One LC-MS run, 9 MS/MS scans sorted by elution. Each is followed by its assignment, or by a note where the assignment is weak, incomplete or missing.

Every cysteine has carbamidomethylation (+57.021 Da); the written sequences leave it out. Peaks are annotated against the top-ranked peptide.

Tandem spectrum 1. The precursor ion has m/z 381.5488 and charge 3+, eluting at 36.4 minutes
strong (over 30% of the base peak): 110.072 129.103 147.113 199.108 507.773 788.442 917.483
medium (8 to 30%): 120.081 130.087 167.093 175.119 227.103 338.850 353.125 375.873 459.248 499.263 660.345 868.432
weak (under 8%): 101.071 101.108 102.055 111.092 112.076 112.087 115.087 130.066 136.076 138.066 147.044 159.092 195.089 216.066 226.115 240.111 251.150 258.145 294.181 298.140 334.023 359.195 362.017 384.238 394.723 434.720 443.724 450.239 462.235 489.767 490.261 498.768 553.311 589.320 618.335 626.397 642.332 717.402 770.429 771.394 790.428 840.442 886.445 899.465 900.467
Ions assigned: 147.113 [y1 +K] | 462.235 [y3 +WE] | 618.335 [y4 +R] | 717.402 [y5 +V] | 788.442 [y6 +A] | 394.723 [y6^2] | 917.483 [y7 +E] | 459.248 [y7^2] | 507.773 [y8^2 +P] | 338.850 [y8^3] | 498.768 [b8^2] | 129.103 [y1-H2O] | 130.087 [y1-NH3] | 258.145 [y2-H2O] | 130.066 [y2-NH3^2] | 770.429 [y6-H2O] | 899.465 [y7-H2O] | 900.467 [y7-NH3] | 450.239 [y7-H2O^2] | 499.263 [y8-NH3^2] | 489.767 [b8-H2O^2] | 101.108 [a1] | 375.873 [parent-NH3^3] | 199.108 [int(PE-CO)] | 227.103 [int(PE)] | 298.140 [int(PEA)] | 553.311 [int(PEAVR)] | 102.055 [immonium E] | 112.087 [immonium R-NH3] | 159.092 [immonium W]
Proposed peptide: KPEAVRWEK (confidence 99%)
Chemical formula: C52H83N15O14; Protein's organism: Homo sapiens; Precursor neutral mass: 1141.625 Da; Order not shown by the fragments: W7-E8

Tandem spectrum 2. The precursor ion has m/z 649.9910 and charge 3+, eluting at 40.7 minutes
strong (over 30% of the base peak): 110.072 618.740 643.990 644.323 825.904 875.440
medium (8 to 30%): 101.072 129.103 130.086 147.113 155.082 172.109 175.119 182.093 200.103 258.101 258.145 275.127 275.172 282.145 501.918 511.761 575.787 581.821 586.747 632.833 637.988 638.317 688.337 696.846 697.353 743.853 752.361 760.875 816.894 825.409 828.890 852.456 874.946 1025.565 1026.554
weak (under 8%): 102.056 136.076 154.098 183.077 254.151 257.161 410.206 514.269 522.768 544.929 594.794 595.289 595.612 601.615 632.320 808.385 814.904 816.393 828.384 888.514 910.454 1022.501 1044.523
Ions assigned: 147.113 [y1 +K] | 275.172 [y2 +Q] | 1022.501 [y8] | 511.761 [y8^2] | 632.320 [y10^2 +IQ] | 696.846 [y11^2 +Q[Deamidated]] | 760.875 [y12^2 +Q] | 825.409 [y13^2 +E] | 874.946 [y14^2 +V] | 910.454 [y15^2 +A] | 200.103 [b2 +QA] | 575.787 [b10^2] | 129.103 [y1-H2O] | 130.086 [y1-NH3] | 257.161 [y2-H2O] | 258.145 [y2-NH3] | 688.337 [y11-NH3^2] | 752.361 [y12-NH3^2] | 816.393 [y13-H2O^2] | 816.894 [y13-NH3^2] | 182.093 [b2-H2O] | 183.077 [b2-NH3] | 282.145 [b3-NH3] | 410.206 [b4-H2O] | 828.384 [b14-H2O^2] | 828.890 [b14-NH3^2] | 101.072 [a1] | 172.109 [a2] | 643.990 [parent-H2O^3] | 644.323 [parent-NH3^3] | 102.056 [immonium E] | 110.072 [immonium H] | 697.353 [y11^2 isotope] | 825.904 [y13^2 isotope] | 875.440 [y14^2 isotope]
Proposed peptide: QAVEQQ[Deamidated]IQSHRETHQK (confidence 70%); else QAVEQ[Deamidated]QIQSHRETHQK (confidence 15%); else QAVEQQIQ[Deamidated]SHRETHQK (confidence 10%)
Same sequence; the site is what is uncertain.
Protein's organism: Homo sapiens; Precursor neutral mass: 1946.951 Da

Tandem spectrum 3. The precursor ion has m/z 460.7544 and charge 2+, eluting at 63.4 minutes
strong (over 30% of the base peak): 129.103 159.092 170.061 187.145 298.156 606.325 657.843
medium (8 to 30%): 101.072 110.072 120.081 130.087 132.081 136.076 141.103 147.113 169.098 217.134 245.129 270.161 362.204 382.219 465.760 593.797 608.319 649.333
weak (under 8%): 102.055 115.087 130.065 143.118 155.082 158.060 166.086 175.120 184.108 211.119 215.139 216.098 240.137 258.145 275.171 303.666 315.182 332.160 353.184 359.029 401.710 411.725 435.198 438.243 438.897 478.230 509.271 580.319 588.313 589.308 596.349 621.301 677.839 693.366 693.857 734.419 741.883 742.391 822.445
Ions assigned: 147.113 [y1 +K] | 275.171 [y2 +Q] | 362.204 [y3 +S] | 509.271 [y4 +F] | 606.325 [y5 +P] | 303.666 [y5^2] | 734.419 [y6 +K] | 315.182 [b2 +WK] | 129.103 [y1-H2O] | 130.087 [y1-NH3] | 258.145 [y2-NH3] | 588.313 [y5-H2O] | 298.156 [b2-NH3] | 332.160 [int(PFS)] | 101.072 [immonium Q] | 120.081 [immonium F] | 159.092 [immonium W]
Proposed peptide: WKPFSQK (confidence 99%)
Chemical formula: C45H65N11O10; Protein's organism: Homo sapiens; Precursor neutral mass: 919.494 Da; Order not shown by the fragments: none

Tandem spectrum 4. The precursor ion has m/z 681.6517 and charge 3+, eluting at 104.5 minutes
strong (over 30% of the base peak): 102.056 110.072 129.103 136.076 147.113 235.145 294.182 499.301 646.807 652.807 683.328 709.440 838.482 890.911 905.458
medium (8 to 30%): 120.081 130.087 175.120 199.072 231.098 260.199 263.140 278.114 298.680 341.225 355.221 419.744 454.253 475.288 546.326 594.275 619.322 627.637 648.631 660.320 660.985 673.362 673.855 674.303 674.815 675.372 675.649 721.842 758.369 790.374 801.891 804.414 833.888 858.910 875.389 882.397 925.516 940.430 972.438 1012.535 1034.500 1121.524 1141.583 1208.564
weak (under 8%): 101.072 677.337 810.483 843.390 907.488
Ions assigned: 147.113 [y1 +K] | 294.182 [y2 +F] | 721.842 [y12^2] | 790.374 [y13^2 +H] | 833.888 [y14^2 +S] | 890.911 [y15^2 +N] | 594.275 [y15^3] | 972.438 [y16^2 +Y] | 648.631 [y16^3] | 263.140 [b2 +VY] | 875.389 [b15^2] | 129.103 [y1-H2O] | 130.087 [y1-NH3] | 758.369 [y13-CH4SO^2] | 801.891 [y14-CH4SO^2] | 858.910 [y15-CH4SO^2] | 235.145 [a2] | 660.320 [parent-CH4SO^3] | 675.649 [parent-H2O^3] | 102.056 [immonium E] | 110.072 [immonium H] | 120.081 [immonium F] | 136.076 [immonium Y]
Proposed peptide: VYNSHSLRADCLM[Oxidation]GEFK (confidence 90%)
Chemical formula: C87H135N25O28S2; Protein's organism: Homo sapiens; Precursor neutral mass: 2041.933 Da; Order not shown by the fragments: S6-E15

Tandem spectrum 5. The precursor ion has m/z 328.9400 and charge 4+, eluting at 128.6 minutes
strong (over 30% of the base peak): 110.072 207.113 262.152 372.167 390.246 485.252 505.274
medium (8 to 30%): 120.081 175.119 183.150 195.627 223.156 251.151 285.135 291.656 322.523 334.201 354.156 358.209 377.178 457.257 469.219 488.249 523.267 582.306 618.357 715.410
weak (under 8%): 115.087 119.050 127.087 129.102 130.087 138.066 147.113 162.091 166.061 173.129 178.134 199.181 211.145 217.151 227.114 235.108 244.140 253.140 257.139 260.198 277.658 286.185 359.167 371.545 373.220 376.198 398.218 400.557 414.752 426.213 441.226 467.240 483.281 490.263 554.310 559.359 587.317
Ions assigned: 147.113 [y1 +K] | 390.246 [y3 +SR] | 195.627 [y3^2] | 505.274 [y4 +N[Deamidated]] | 253.140 [y4^2] | 618.357 [y5 +I] | 715.410 [y6 +P] | 358.209 [y6^2] | 414.752 [y7^2 +L] | 483.281 [y8^2 +H] | 322.523 [y8^3] | 371.545 [y9^3 +F] | 400.557 [y10^3 +S] | 485.252 [b4] | 129.102 [y1-H2O] | 130.087 [y1-NH3] | 286.185 [y2-NH3] | 373.220 [y3-NH3] | 488.249 [y4-NH3] | 467.240 [b4-H2O] | 173.129 [a2] | 457.257 [a4] | 183.150 [int(LP-CO)] | 207.113 [int(SF-CO)] | 211.145 [int(LP)] | 223.156 [int(HL-CO)] | 235.108 [int(SF)] | 244.140 [int(SR)] | 251.151 [int(HL)] | 257.139 [int(FH-CO)] | 285.135 [int(FH)] | 354.156 [int(SFH-H2O)] | 359.167 [int(N[Deamidated]SR)] | 372.167 [int(SFH)] | 398.218 [int(FHL)] | 110.072 [immonium H] | 120.081 [immonium F]
Proposed peptide: ISFHLPIN[Deamidated]SRK (confidence 99%)
Chemical formula: C60H97N17O16; Protein's organism: Homo sapiens; Precursor neutral mass: 1311.731 Da; Order not shown by the fragments: S9-R10

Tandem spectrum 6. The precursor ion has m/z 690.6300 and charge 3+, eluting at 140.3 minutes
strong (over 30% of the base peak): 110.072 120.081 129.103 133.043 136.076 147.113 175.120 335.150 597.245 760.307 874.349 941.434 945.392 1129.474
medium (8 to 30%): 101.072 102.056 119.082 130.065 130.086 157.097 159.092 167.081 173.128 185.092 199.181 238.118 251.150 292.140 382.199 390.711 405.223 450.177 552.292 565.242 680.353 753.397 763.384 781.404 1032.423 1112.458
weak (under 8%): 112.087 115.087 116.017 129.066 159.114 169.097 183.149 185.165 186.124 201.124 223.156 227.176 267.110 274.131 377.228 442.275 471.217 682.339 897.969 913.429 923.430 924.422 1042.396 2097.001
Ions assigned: 175.120 [y1 +R] | 335.150 [y2 +C] | 450.177 [y3 +D] | 597.245 [y4 +F] | 760.307 [y5 +Y] | 874.349 [y6 +N] | 945.392 [y7 +A] | 1032.423 [y8 +S] | 1129.474 [y9 +P] | 565.242 [y9^2] | 292.140 [b3 +GPH] | 405.223 [b4 +I] | 552.292 [b5 +F] | 680.353 [b6 +Q] | 781.404 [b7 +T] | 941.434 [b8 +C] | 471.217 [b8^2] | 1112.458 [y9-NH3] | 274.131 [b3-H2O] | 763.384 [b7-H2O] | 382.199 [b7-H2O^2] | 923.430 [b8-H2O] | 377.228 [a4] | 157.097 [int(PS-CO)] | 167.081 [int(PS-H2O)] | 185.092 [int(PS)] | 223.156 [int(HI-CO)] | 251.150 [int(HI)] | 101.072 [immonium Q] | 110.072 [immonium H] | 112.087 [immonium R-NH3] | 120.081 [immonium F] | 133.043 [immonium C(cam)] | 136.076 [immonium Y]
Proposed peptide: GPHIFQTCPSANYFDCR (confidence 90%)
Chemical formula: C90H128N26O27S2; Protein's organism: Homo sapiens; Precursor neutral mass: 2068.868 Da; Order not shown by the fragments: G1-H3

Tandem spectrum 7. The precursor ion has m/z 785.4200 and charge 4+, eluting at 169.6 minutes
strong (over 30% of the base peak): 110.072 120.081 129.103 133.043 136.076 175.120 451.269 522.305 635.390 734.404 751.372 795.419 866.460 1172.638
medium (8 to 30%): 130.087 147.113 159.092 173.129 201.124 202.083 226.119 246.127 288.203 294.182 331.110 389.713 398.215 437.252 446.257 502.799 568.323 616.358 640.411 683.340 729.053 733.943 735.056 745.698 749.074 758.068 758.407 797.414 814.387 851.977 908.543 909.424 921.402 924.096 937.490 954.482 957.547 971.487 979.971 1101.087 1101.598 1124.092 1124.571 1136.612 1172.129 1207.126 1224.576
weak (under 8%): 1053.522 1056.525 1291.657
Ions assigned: 175.120 [y1 +R] | 288.203 [y2 +I] | 451.269 [y3 +Y] | 522.305 [y4 +A] | 635.390 [y5 +I] | 795.419 [y6 +C] | 398.215 [y6^2] | 866.460 [y7 +A] | 937.490 [y8 +A] | 1224.576 [y11 +GDD] | 1124.092 [y20^2] | 202.083 [b2 +SN] | 389.713 [b7^2] | 446.257 [b8^2 +I] | 502.799 [b9^2 +I] | 616.358 [b11^2 +LN] | 957.547 [b17^2] | 1101.087 [b20^2 +GDD] | 734.404 [b20^3] | 1136.612 [b21^2 +A] | 758.068 [b21^3] | 1172.129 [b22^2 +A] | 437.252 [b8-H2O^2] | 110.072 [immonium H] | 133.043 [immonium C(cam)] | 136.076 [immonium Y] | 758.407 [b21^3 isotope] | 1101.598 [b20^2 isotope] | 1172.638 [b22^2 isotope]
Proposed peptide: SNKPIHTIILNPHVHLVGDDAACIAYIR as its M+1 isotope (confidence 70%); else SNKPIHTIILN[Deamidated]PHVHLVGDDAACIAYIR (confidence 20%)
Deamidation and a 13C precursor both add about 1 Da.
Protein's organism: Homo sapiens; Precursor neutral mass: 3137.651 Da (M+1 peak)

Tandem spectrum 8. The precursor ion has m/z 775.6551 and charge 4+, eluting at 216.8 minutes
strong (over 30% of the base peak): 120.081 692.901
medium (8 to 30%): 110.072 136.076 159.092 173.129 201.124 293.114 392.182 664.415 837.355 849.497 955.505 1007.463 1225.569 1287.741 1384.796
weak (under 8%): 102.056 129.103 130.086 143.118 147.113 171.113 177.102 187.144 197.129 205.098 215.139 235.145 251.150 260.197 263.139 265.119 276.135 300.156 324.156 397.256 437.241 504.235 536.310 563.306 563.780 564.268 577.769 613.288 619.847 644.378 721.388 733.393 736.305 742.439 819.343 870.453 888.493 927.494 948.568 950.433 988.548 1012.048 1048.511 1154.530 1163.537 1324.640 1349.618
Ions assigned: 147.113 [y1 +K] | 260.197 [y2 +L] | 397.256 [y3 +H] | 664.415 [y6 +PAV] | 849.497 [y8 +GQ] | 948.568 [y9 +V] | 1287.741 [y12 +PEL] | 644.378 [y12^2] | 1384.796 [y13 +P] | 692.901 [y13^2] | 742.439 [y14^2 +V] | 888.493 [y16^2 +YE] | 205.098 [b2 +FG] | 736.305 [b6] | 837.355 [b7 +T] | 950.433 [b8 +I] | 1007.463 [b9 +G] | 504.235 [b9^2] | 1154.530 [b10 +F] | 577.769 [b10^2] | 1225.569 [b11 +A] | 613.288 [b11^2] | 1324.640 [b12 +V] | 129.103 [y1-H2O] | 130.086 [y1-NH3] | 819.343 [b7-H2O] | 177.102 [a2] | 143.118 [int(IG-CO)] | 171.113 [int(IG)] | 187.144 [int(TI-CO)] | 197.129 [int(VP)] | 215.139 [int(TI)] | 235.145 [int(VY-CO)] | 251.150 [int(HL)] | 263.139 [int(VY)] | 265.119 [int(YE-CO)] | 276.135 [int(GFA)] | 293.114 [int(YE)] | 324.156 [int(PPE)] | 392.182 [int(VYE)] | 437.241 [int(PPEL)] | 536.310 [int(PPELV)] | 102.056 [immonium E] | 110.072 [immonium H] | 120.081 [immonium F] | 136.076 [immonium Y]
Proposed peptide: FGRDMETIGFAVYEVPPELVGQPAVHLK (confidence 99%)
Chemical formula: C143H219N35O40S; Protein's organism: Homo sapiens; Precursor neutral mass: 3098.591 Da; Order not shown by the fragments: F1-G2, R3-E6, Y13-E14, P17-L19, G21-Q22, P23-V25
Probably mixed in: TVWDWELMNDIK, 2+, precursor 775.37. Ions: 201.124 [b2] | 733.393 [y6] | 1048.511 [y8] | 1163.537 [y9] | 1349.618 [y10]

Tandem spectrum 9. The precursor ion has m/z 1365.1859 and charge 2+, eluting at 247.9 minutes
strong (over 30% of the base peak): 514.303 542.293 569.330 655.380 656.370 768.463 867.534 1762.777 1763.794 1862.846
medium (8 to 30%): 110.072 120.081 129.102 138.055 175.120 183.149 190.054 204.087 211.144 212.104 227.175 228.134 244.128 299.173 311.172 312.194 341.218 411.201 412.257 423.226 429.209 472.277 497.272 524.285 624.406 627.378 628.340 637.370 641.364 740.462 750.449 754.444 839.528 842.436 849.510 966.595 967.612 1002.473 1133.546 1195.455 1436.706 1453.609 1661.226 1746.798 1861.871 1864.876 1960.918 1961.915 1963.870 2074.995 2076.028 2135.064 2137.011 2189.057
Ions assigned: 472.277 [y4] | 569.330 [y5 +P] | 656.370 [y6 +S] | 842.436 [y7 +W] | 1002.473 [y8 +C] | 1763.794 [y15] | 1862.846 [y16 +V] | 1961.915 [y17 +V] | 2074.995 [y18 +L] | 244.128 [b3 +SGV] | 429.209 [b6 +AGG] | 542.293 [b7 +I] | 655.380 [b8 +L] | 768.463 [b9 +L] | 867.534 [b10 +V] | 966.595 [b11 +V] | 129.102 [y1-H2O] | 411.201 [b6-H2O] | 524.285 [b7-H2O] | 637.370 [b8-H2O] | 750.449 [b9-H2O] | 849.510 [b10-H2O] | 514.303 [a7] | 183.149 [int(PL-CO)] | 211.144 [int(PL)] | 227.175 [int(IL)] | 228.134 [int(GVA)] | 299.173 [int(AGGI)] | 341.218 [int(GGIL)] | 423.226 [int(PPLD)]
Proposed peptide: SGVAGGILLVVPN[Deamidated]VMGMMCWSPPLDK (confidence 65%); else SGVAGGILLVVPNVMGMMCWSPPLDK as its M+1 isotope (confidence 25%)
Deamidation and a 13C precursor both add about 1 Da.
Protein's organism: Homo sapiens; Precursor neutral mass: 2728.357 Da

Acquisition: The analysed material came from Homo sapiens. Sample conditions: material: cells; extract: HLA class I bound peptides (immunoprecipitation); fraction: SCX fraction 3. Fragmentation | HCD.